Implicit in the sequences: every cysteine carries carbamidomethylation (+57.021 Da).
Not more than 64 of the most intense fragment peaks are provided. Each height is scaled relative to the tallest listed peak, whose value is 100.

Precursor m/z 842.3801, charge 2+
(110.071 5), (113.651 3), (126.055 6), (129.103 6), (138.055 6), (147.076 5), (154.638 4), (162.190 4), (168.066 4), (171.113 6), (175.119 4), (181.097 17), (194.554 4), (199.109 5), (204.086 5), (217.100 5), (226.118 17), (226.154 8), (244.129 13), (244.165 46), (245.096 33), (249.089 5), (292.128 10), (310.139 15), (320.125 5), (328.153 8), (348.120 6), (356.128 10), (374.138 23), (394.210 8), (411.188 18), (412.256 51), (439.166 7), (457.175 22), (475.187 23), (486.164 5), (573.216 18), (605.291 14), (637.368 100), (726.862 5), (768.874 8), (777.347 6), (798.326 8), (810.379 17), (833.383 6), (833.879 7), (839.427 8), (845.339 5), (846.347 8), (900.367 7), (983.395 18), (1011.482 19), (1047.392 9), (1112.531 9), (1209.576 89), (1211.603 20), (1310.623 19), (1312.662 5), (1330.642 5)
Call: M(ox)PETPTGDSDPQPAPK [confident]
Elemental formula: C70H110N18O28S | Calculated mass: 1682.7458 Da | Explained intensity: 79% | Bonds covered: 9 of 15 | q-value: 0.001 | Measured neutral mass: 1682.746 Da | Termini: one end was not made by the enzyme
Annotated peaks:
(110.071 5) (unknown), (113.651 3) (unknown), (126.055 6) (unknown), (129.103 6) (y1-H2O), (138.055 6) (unknown), (147.076 5) (unknown), (154.638 4) (unknown), (162.190 4) (unknown), (168.066 4) (unknown), (171.113 6) (internal-TP-CO), (175.119 4) (unknown), (181.097 17) (b2-CH4SO), (194.554 4) (unknown), (199.109 5) (internal-TP), (204.086 5) (unknown), (217.100 5) (a2), (226.118 17) (internal-PQ), (226.154 8) (y2-H2O), (244.129 13) (unknown), (244.165 46) (y2), (245.096 33) (b2), (249.089 5) (unknown), (292.128 10) (unknown), (310.139 15) (b3-CH4SO), (320.125 5) (unknown), (328.153 8) (internal-PET), (348.120 6) (unknown), (356.128 10) (b3-H2O), (374.138 23) (b3), (394.210 8) (internal-PQPA), (411.188 18) (b4-CH4SO), (412.256 51) (y4), (439.166 7) (unknown), (457.175 22) (b4-H2O), (475.187 23) (b4), (486.164 5) (unknown), (573.216 18) (internal-PTGDSD), (605.291 14) (y12²⁺), (637.368 100) (y6), (726.862 5) (unknown), (768.874 8) (unknown), (777.347 6) (unknown), (798.326 8) (unknown), (810.379 17) (prec-CH4SO²⁺), (833.383 6) (prec-H2O²⁺), (833.879 7) (prec-H2O²⁺ isotope), (839.427 8) (y8), (845.339 5) (b8), (846.347 8) (unknown), (900.367 7) (unknown), (983.395 18) (b10-CH4SO), (1011.482 19) (y10), (1047.392 9) (b10), (1112.531 9) (y11), (1209.576 89) (y12), (1211.603 20) (unknown), (1310.623 19) (y13), (1312.662 5) (unknown), (1330.642 5) (unknown)

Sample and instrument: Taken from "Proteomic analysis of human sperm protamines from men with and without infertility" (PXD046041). This one is from Homo sapiens. Sample conditions: material: sperm; extract: acid-extracted protamines, gel bands of protamine 1 and 2. Proteins were proteolysed with trypsin. Tandem mass spectra were obtained on Orbitrap Fusion Lumos.